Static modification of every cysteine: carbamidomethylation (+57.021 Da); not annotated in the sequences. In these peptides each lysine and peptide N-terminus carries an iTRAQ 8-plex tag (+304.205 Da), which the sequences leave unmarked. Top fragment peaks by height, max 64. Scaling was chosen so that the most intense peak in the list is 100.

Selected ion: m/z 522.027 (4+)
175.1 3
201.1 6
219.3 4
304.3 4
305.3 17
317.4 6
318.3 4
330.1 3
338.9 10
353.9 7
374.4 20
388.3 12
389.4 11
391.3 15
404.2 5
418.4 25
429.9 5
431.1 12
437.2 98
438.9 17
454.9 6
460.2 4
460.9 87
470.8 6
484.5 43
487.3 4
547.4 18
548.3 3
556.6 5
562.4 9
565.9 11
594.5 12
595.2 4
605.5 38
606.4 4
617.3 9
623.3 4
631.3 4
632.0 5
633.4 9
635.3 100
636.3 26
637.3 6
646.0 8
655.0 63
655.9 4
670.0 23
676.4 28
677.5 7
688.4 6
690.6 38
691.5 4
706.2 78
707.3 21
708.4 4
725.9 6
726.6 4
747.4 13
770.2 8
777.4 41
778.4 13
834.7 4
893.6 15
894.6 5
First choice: LEEAEKAADESER (0.99)
Modified residues: only the fixed ones
Explained intensity: 56%
Cleavages seen: 11 of 12
Peak identities: 175.1 y1 | 304.3 y2 | 338.9 b3 2+ | 353.9 y6 2+ | 391.3 y3 | 418.4 b1 | 438.9 b5 2+ | 547.4 b2 | 548.3 b2 isotope | 605.5 y8 2+ | 617.3 y5-H2O | 635.3 y5 | 636.3 y5 isotope | 655.0 b6 2+ | 670.0 y9 2+ | 676.4 b3 | 677.5 b3 isotope | 688.4 y6-H2O | 690.6 b7 2+ | 706.2 y6 | 707.3 y6 isotope | 725.9 b8 2+ | 747.4 b4 | 777.4 y7 | 778.4 y7 isotope

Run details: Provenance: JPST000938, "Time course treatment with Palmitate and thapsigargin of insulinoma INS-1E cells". Organism of origin: Rattus rattus. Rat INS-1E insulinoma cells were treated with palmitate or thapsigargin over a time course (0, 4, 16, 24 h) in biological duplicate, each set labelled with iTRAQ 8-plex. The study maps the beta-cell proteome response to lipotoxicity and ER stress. Experimental condition: material: INS-1E insulinoma cells; strain: INS-1E. Proteins were digested with trypsin. Measured on LTQ Orbitrap Velos (CID). Fragment tolerance: 0.5 m/z.